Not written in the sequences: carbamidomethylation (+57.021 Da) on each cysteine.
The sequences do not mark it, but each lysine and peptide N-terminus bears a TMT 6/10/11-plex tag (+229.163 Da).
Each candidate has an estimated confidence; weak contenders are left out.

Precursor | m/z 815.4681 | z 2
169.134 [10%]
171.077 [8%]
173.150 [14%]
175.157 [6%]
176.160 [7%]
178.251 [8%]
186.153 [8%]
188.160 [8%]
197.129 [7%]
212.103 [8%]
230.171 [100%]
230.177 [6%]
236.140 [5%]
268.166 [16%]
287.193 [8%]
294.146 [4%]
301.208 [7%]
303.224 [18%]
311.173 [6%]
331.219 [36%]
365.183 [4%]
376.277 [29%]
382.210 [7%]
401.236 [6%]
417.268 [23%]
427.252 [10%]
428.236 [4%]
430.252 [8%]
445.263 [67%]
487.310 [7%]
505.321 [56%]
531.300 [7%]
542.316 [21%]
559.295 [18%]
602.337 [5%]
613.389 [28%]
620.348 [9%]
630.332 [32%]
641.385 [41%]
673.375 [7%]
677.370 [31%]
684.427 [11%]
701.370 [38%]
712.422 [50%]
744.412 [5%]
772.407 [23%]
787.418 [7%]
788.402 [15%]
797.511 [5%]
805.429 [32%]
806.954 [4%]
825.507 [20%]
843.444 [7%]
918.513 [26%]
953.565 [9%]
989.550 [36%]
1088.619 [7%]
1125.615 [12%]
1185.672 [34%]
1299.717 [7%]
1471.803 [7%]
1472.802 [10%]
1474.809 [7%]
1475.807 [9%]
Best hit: TNPVAIQGDEK
Conf.: secure, 99%
Close rivals: -
Modified residues: only the fixed ones
Chemical formula: C65[13C]8H122N16[15N]2O23
Theoretical neutral mass: 1628.9139 Da
Explained intensity: 75%
Cleavages seen: 10 of 10
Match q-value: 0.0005
From protein: Glutamate synthase (NADPH), homotetrameric (Dhaf_3501, B8FQ58)
Position in protein: 338-348
Protein's organism: Desulfitobacterium hafniense
Residues whose order the peaks leave open: none
Explained peaks:
int(PV-CO)	169.13
int(PV)	197.13
int(NP)	212.10
intact tag	230.17
int(PVA)	268.17
a1	303.22
int(NPV)	311.17
b1	331.22
y1	376.28
int(NPVA)	382.21
a2	417.27
b2-H2O	427.25
b2-NH3	428.24
b2	445.26
y2-H2O	487.31
y2	505.32
b3	542.32
y3-H2O	602.34
a4	613.39
y3	620.35
b4	641.39
y4	677.37
a5	684.43
b5	712.42
y5-H2O	787.42
y5-NH3	788.40
a6	797.51
y5	805.43
parent-NH3++	806.95
b6	825.51
y6	918.51
b7	953.57
y7	989.55
y8	1088.62
b9	1125.62
y9	1185.67
y10	1299.72

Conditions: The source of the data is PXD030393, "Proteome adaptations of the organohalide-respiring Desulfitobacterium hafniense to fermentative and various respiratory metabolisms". This one is from Desulfitobacterium hafniense DCB-2. Sample details: strain: DCB-2; material: cells; extract: OFF-Gel peptide fraction; fraction: 02. Digestion protease: trypsin. Instrument: Orbitrap Fusion Lumos (fragmentation by HCD).